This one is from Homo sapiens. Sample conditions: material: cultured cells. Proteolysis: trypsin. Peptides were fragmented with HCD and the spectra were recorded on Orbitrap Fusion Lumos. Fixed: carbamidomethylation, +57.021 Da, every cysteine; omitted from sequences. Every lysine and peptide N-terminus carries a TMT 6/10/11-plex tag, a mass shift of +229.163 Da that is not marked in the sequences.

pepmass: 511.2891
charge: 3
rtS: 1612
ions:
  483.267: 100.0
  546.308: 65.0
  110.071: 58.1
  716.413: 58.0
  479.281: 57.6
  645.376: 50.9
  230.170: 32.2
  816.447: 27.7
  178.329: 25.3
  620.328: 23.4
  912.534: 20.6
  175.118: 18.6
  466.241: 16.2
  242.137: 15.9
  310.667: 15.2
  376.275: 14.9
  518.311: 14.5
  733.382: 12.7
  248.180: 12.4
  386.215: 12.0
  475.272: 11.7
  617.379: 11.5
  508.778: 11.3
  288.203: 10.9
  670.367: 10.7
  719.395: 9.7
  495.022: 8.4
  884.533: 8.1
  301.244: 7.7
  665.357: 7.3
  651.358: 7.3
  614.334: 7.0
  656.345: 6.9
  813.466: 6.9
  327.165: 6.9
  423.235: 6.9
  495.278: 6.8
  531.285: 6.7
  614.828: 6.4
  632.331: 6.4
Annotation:
110.071 → imm(H)
175.118 → y1
230.170 → tag ion
242.137 → y4^2+
310.667 → y5^2+
386.215 → y3
466.241 → y4-17
475.272 → b3
483.267 → y4
518.311 → a4
546.308 → b4
617.379 → a5
620.328 → y5
645.376 → b5
670.367 → b12-18^2+
716.413 → b6
719.395 → y6
813.466 → b7
816.447 → y7
912.534 → b8
Best candidate: TGSAVAPVHPPNR
How sure: confident, 99%
Modified residues: only the fixed ones
Chemical formula: C64[13C]4H111N20[15N]O19
Monoisotopic mass: 1530.8470 Da
Precursor error: -1.0 ppm
Matched intensity: 71%
Bond coverage: 9 of 12
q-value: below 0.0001
Protein's organism: Homo sapiens
Precursor neutral mass: 1530.845 Da